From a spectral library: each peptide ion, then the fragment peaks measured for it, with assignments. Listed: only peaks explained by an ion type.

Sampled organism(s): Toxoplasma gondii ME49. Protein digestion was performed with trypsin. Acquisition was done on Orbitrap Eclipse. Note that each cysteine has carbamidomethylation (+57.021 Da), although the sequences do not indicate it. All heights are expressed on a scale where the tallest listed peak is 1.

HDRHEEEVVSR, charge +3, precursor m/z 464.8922
-----
#1 {102.055, 0.049} = immonium E
#2 {110.071, 1.000} = immonium H
#3 {158.092, 0.080} = y1-NH3
#4 {175.118, 0.173} = y1
#5 {253.094, 0.083} = b2
#6 {262.150, 0.065} = y2
#7 {273.630, 0.075} = b4++
#8 {338.152, 0.134} = b5++
#9 {361.219, 0.136} = y3
#10 {402.672, 0.154} = b6++
#11 {419.207, 0.119} = y10+++
#12 {424.208, 0.166} = y7++
#13 {458.889, 0.317} = prec-H2O+++
#14 {459.216, 0.133} = prec-NH3+++
#15 {460.286, 0.133} = y4
#16 {467.196, 0.205} = b7++
#17 {492.741, 0.059} = y8++
#18 {516.730, 0.058} = b8++
#19 {570.793, 0.178} = y9++
#20 {589.326, 0.170} = y5
#21 {619.295, 0.066} = y10-H2O++
#22 {619.789, 0.055} = y10-NH3++
#23 {628.304, 0.554} = y10++
#24 {718.373, 0.140} = y6
#25 {847.414, 0.081} = y7
#26 {933.375, 0.055} = b7
-----
ID confidence: secure

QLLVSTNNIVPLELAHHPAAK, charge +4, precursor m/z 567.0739
-----
#1 {110.071, 0.056} = immonium H
#2 {147.113, 0.064} = y1
#3 {214.156, 0.048} = a2
#4 {218.150, 0.070} = y2
#5 {242.151, 0.076} = b2
#6 {338.207, 0.070} = b3-NH3
#7 {340.187, 0.110} = internal PLE
#8 {355.235, 0.101} = b3
#9 {386.239, 0.261} = y4
#10 {395.225, 0.149} = y11+++
#11 {436.292, 0.075} = b4-H2O
#12 {437.276, 0.046} = b4-NH3
#13 {454.301, 0.087} = b4
#14 {487.268, 0.065} = y9++
#15 {523.301, 0.143} = y5
#16 {543.807, 0.107} = y10++
#17 {583.325, 0.066} = y11-H2O++
#18 {592.333, 1.000} = y11++
#19 {641.867, 0.365} = y12++
#20 {642.380, 0.113} = b6
#21 {660.356, 0.090} = y6
#22 {661.365, 0.111} = internal PLELAH
#23 {731.393, 0.096} = y7
#24 {738.411, 0.063} = b7-H2O
#25 {756.417, 0.051} = b7
#26 {844.473, 0.098} = y8
#27 {852.455, 0.064} = b8-H2O
#28 {853.441, 0.135} = b8-NH3
#29 {870.467, 0.132} = b8
#30 {966.520, 0.072} = b9-NH3
#31 {973.526, 0.131} = y9
#32 {1086.602, 0.110} = y10
#33 {1183.653, 0.145} = y11
-----
ID confidence: secure